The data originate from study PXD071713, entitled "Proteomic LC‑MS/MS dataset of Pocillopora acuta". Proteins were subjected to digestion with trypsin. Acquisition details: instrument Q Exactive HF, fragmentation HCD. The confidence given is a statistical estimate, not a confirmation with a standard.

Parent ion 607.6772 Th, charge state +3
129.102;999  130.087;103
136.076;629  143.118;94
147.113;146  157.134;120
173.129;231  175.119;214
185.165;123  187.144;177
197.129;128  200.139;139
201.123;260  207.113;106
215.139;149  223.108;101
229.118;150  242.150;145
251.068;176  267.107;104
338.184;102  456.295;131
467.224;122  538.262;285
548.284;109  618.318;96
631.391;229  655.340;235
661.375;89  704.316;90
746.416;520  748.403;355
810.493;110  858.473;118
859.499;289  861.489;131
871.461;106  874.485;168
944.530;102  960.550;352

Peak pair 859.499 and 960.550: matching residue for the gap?
A residue mass of 101.048, that of threonine (T), matches the observed gap of 101.051.

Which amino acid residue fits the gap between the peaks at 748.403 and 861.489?
Between the peaks lies a gap of 113.086, matching leucine or isoleucine (L/I), for which the residue mass is 113.084.

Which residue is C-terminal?
That is lysine (K).

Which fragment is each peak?
147.113 = y1 | 631.391 = y5 | 746.416 = y6 | 859.499 = y7 | 960.550 = y8 | 201.123 = b2 | 338.184 = b3 | 467.224 = b4 | 538.262 = b5 | 748.403 = b7 | 861.489 = b8 | 129.102 = y1-18 | 130.087 = y1-17 | 200.139 = y3-17^2+ | 944.530 = b9-18 | 173.129 = a2 | 187.144 = int LT-28 | 197.129 = int LT-18 | 215.139 = int LT | 229.118 = int LD | 267.107 = int HE

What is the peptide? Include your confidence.
SIHEAPLLTLDTNLRK (very high)

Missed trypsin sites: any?
Missed cleavage count: 1; located after R15.

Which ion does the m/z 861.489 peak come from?
At m/z 861.489: b8, corresponding to the first 8 residues (SIHEAPLL), charge 1+.